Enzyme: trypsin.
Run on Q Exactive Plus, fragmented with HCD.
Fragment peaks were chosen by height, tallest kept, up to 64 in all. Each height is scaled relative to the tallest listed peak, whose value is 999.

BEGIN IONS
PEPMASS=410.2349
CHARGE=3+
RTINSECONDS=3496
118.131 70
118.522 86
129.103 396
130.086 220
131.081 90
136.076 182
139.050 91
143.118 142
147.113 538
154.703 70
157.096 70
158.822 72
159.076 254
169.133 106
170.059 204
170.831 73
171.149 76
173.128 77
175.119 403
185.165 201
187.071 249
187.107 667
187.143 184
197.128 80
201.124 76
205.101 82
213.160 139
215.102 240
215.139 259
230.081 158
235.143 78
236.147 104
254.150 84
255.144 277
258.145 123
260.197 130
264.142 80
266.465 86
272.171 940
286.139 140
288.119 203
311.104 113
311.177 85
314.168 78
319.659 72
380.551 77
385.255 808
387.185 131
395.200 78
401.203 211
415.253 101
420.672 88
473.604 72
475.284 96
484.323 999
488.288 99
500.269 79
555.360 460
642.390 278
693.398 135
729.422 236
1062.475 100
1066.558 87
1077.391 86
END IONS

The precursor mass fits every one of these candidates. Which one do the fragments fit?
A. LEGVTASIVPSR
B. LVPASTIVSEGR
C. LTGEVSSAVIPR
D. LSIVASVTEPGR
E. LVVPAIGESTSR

Candidate C.

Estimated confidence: 99%
Annotation: y1 (175.119) | y2 (272.171) | y3 (385.255) | y4 (484.323) | y5 (555.360) | y6 (642.390) | y7 (729.422) | b2 (215.139) | b4 (401.203) | b5 (500.269) | y2-NH3 (255.144) | b2-H2O (197.128) | b3-H2O (254.150) | a2 (187.143) | internal TG-CO (131.081) | internal TG (159.076) | internal VI-CO (185.165) | internal GE (187.071) | internal VS (187.107) | internal VI (213.160) | internal SAV (258.145) | internal GEV (286.139) | internal TGE (288.119) | internal TGEV (387.185)